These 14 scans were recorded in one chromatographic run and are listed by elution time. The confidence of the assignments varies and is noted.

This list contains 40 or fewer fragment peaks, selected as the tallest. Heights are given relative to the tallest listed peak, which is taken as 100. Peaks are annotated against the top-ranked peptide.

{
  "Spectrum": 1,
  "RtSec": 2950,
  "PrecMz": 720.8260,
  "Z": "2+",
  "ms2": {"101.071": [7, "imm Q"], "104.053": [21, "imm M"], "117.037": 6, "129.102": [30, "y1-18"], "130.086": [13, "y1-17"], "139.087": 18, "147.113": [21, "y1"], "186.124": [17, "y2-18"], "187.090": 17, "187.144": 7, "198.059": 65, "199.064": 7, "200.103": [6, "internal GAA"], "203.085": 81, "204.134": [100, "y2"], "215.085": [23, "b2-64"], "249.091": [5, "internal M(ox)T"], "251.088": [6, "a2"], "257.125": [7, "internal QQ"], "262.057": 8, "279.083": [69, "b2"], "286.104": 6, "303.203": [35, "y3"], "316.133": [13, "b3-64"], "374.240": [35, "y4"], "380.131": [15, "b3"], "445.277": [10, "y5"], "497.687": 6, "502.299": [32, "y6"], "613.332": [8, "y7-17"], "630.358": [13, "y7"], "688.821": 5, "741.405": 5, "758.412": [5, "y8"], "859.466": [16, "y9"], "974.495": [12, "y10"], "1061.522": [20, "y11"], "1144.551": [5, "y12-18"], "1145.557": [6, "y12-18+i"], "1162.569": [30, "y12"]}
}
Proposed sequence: MM(ox)TSDTQQGAAVGK (75%); else M(ox)MTSDTQQGAAVGK (20%)
The doubt is over which residue is modified.

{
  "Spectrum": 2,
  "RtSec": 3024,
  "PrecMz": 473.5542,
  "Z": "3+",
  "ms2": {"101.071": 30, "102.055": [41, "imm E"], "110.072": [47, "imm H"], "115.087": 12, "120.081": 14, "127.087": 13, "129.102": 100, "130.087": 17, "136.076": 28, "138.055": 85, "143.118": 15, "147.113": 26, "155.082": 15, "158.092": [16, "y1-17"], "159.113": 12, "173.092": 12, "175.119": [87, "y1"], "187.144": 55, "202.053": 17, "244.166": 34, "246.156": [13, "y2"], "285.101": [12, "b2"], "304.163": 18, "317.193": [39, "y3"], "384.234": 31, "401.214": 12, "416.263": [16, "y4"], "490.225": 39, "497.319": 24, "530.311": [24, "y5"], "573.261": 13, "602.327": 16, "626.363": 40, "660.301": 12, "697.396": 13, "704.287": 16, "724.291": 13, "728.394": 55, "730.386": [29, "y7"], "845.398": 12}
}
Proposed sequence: M(ox)HM(ox)GVTAENVAAR (99%)
Chemical formula: C56H95N19O20S2; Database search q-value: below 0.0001
Likely co-fragmented peptide: RQVLEASM(ox)GEER, charge 3, m/z 474.23; its peaks: y2 304.163, b3 384.234, y4 490.225, b4 497.319, b5 626.363, b6 697.396, y6 724.291

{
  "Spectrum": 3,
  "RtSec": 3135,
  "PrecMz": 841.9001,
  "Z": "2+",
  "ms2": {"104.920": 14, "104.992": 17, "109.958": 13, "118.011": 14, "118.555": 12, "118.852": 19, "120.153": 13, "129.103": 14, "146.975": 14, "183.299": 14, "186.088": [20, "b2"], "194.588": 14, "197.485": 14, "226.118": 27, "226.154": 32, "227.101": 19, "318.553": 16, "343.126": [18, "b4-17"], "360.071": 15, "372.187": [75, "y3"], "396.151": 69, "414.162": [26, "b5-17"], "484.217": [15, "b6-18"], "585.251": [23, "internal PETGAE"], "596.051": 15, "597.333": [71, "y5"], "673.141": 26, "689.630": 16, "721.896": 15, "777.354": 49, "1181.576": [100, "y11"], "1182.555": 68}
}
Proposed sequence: QGSSAAPETGAEPKPQQ (90%)
Chemical formula: C69H111N21O28; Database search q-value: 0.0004

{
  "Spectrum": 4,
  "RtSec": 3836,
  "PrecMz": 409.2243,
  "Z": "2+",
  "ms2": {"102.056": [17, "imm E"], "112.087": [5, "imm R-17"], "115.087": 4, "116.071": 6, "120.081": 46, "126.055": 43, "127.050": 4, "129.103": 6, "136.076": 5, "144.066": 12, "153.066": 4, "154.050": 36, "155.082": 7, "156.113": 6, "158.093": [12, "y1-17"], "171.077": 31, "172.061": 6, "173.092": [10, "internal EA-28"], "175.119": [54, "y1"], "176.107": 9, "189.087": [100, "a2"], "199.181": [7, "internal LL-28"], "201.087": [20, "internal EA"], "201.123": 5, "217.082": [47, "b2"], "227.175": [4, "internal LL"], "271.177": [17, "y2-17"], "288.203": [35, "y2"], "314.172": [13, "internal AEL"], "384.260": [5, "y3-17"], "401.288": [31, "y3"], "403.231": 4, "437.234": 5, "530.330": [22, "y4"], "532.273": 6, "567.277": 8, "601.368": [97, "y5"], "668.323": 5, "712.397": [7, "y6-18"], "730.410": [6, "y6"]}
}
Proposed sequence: SEAELLR (99%)
Chemical formula: C34H60N10O13; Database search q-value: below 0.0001

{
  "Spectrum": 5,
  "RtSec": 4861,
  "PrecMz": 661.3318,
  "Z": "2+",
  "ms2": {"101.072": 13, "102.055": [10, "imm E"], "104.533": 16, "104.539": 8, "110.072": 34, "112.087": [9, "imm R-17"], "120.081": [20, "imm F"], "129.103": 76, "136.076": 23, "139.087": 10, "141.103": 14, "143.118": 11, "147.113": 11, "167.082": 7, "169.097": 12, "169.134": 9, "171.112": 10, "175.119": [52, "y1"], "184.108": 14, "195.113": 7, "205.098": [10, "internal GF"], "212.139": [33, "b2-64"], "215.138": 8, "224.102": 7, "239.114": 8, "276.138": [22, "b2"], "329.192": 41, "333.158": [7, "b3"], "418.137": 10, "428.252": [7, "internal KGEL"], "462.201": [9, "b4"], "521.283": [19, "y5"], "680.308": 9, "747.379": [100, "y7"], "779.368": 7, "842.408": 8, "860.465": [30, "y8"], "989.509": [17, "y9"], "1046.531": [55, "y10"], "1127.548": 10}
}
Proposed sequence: M(ox)KGELPEGFAAR (99%)
Chemical formula: C57H92N16O18S; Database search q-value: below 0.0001

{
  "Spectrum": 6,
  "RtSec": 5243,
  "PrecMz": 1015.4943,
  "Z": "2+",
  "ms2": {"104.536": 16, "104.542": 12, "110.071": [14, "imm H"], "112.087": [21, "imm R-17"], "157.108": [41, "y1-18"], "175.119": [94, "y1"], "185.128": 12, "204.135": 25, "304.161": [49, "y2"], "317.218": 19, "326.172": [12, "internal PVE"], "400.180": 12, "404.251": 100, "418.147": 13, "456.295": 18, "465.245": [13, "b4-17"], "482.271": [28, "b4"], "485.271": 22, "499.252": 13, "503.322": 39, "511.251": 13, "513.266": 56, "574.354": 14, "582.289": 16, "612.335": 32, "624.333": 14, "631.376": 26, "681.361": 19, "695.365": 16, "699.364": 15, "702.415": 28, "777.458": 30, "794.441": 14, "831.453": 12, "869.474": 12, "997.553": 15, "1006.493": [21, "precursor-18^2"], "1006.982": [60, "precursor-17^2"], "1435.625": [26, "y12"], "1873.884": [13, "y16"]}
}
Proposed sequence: RPVEIPYSHASMQTEER (90%)
Chemical formula: C86H136N26O29S; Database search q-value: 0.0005

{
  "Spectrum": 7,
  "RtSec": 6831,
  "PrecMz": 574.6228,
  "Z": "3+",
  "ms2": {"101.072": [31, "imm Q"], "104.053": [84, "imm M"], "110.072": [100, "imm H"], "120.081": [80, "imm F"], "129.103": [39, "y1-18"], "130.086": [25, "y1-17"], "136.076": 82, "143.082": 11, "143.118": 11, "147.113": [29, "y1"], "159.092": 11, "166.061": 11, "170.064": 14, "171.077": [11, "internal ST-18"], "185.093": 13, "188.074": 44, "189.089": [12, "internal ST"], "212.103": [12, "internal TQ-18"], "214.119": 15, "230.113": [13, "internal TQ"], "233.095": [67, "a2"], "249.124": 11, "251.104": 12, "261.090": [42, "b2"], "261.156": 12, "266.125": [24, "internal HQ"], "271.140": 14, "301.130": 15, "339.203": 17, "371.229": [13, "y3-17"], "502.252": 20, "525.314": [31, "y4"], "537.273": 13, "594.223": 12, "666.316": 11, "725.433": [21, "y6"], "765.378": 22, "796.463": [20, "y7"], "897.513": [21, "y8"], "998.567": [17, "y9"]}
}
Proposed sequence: MEFSTQTTASLHQIK (99%)
Chemical formula: C74H120N20O25S; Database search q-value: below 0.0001

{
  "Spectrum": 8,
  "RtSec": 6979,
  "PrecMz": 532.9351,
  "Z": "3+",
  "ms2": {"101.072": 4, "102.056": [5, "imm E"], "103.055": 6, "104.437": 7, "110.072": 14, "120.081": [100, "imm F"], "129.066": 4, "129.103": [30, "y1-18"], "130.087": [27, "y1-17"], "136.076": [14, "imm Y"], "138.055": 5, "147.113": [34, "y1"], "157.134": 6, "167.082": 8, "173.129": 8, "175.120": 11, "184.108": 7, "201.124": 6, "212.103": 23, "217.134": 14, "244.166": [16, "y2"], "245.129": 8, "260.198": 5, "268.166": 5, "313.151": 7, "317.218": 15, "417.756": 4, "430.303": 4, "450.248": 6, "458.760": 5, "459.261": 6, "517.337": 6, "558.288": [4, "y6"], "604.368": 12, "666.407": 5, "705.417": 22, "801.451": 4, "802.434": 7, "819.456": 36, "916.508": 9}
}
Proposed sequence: KDGIYVSFEGEGAPK (60%); else none of these (40%)

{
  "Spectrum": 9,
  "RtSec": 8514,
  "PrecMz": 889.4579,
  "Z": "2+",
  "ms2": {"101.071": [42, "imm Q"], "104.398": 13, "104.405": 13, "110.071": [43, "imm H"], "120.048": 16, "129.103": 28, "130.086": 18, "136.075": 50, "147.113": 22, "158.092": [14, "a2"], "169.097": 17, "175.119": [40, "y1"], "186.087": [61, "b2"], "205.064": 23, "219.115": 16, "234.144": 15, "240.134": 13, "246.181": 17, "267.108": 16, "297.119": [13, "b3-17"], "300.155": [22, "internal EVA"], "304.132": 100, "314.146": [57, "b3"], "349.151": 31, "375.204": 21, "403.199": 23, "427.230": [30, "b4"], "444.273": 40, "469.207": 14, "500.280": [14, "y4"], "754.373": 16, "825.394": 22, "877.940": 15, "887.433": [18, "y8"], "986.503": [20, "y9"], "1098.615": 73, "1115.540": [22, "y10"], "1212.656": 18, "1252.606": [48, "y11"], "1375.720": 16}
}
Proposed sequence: NAQLVHEVAANMPLDR (99%)
Chemical formula: C75H124N24O24S; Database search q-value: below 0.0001
Likely co-fragmented peptide: VGM(ox)VYNPGEANSVVVVK, charge 2, m/z 889.46; its peaks: y1 147.113, y2 246.181, b3 304.132, b4 403.199, y11 1098.615, y12 1212.656, y13 1375.720

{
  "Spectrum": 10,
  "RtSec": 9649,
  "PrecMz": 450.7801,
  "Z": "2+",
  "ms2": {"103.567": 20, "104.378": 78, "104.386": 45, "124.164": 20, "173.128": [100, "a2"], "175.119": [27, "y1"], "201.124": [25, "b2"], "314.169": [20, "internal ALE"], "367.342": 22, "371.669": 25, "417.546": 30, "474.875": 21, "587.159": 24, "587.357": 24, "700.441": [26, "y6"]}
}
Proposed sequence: SLALEIVR (90%)
Chemical formula: C40H73N11O12; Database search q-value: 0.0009

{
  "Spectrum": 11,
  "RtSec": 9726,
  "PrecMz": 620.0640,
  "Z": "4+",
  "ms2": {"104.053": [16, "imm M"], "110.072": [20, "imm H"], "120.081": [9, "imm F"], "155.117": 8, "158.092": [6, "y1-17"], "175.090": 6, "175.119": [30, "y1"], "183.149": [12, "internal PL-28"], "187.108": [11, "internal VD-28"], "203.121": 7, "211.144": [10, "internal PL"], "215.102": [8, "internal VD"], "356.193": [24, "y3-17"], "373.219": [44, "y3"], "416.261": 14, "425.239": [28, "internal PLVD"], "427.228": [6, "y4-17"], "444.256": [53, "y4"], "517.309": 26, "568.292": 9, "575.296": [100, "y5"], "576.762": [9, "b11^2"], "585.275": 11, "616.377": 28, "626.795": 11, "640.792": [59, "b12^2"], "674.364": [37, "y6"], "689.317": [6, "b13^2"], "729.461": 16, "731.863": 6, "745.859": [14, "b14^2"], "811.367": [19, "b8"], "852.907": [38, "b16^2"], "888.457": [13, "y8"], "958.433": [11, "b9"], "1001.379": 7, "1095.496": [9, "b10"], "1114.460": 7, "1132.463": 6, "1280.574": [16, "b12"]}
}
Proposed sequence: AGARPDQDFHGQPLVDVVMAPTR (99%)
Chemical formula: C107H169N33O33S; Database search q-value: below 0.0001
Likely co-fragmented peptide: ETAEHFGC(cam)SLIVTGIAR, charge 3, m/z 620.98; its peaks: y4 416.261, y5 517.309, y6 616.377, y7 729.461

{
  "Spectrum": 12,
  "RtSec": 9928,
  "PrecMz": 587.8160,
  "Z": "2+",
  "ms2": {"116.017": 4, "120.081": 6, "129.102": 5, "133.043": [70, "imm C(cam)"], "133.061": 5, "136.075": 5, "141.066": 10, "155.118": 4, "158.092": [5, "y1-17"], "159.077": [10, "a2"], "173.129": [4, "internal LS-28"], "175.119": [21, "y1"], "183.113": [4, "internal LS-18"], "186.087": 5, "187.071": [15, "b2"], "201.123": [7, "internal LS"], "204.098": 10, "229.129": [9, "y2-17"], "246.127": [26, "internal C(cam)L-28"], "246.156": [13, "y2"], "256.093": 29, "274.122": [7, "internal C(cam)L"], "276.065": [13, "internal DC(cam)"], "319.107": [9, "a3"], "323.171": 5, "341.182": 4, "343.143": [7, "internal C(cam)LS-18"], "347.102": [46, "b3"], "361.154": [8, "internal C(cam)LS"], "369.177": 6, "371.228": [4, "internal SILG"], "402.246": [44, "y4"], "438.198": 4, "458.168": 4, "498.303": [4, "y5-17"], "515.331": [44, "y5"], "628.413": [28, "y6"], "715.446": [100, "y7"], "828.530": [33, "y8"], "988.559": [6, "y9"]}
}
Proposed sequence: ADC(cam)LSILGVAR (99%)
Chemical formula: C49H87N15O16S; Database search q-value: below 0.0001

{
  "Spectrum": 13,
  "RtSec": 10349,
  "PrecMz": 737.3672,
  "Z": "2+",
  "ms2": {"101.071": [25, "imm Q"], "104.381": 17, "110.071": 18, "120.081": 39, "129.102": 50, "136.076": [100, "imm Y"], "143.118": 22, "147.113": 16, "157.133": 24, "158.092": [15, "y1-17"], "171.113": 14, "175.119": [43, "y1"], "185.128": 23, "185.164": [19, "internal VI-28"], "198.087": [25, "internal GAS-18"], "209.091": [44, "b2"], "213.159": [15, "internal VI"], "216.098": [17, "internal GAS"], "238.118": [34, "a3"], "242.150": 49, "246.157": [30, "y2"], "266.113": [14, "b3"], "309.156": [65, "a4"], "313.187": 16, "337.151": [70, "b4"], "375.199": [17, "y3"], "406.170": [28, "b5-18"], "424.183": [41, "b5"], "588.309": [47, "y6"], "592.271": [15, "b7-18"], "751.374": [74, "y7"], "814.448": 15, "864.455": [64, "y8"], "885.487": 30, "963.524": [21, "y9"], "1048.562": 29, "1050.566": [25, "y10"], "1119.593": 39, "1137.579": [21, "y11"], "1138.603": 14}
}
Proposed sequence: (pyro)-QPGASSVIYGGVEAR (99%)
Chemical formula: C64H100N18O22; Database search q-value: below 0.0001
Likely co-fragmented peptide: ALGIAYAQALQAAGR, charge 2, m/z 737.41; its peaks: b2 185.128, b3 242.150, y8 814.448, y9 885.487, y11 1119.593

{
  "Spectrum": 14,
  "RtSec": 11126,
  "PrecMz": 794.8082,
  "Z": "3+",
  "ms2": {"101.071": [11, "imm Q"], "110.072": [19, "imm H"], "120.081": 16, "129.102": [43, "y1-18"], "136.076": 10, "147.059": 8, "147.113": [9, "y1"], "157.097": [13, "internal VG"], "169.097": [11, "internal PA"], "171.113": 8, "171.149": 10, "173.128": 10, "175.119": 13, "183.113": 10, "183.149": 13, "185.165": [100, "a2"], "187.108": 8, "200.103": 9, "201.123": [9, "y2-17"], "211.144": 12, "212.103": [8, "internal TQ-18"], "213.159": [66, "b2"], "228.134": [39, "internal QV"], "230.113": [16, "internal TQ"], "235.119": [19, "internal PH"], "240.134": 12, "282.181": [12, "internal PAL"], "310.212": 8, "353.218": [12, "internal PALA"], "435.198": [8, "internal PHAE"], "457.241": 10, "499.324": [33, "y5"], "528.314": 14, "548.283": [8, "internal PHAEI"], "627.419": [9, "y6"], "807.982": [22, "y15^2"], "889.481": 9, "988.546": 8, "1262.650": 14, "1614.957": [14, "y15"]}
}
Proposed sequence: LVVGATQVPHAEILEVVKPALAK (60%); else none of these (40%)

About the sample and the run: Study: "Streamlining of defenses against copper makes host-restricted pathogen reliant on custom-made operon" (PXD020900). The biological source of the sample is Bordetella bronchiseptica. Sample conditions: material: cells; medium: Stainer-Scholte medium. Proteolysis: trypsin. What were the spectra measured on? Q Exactive.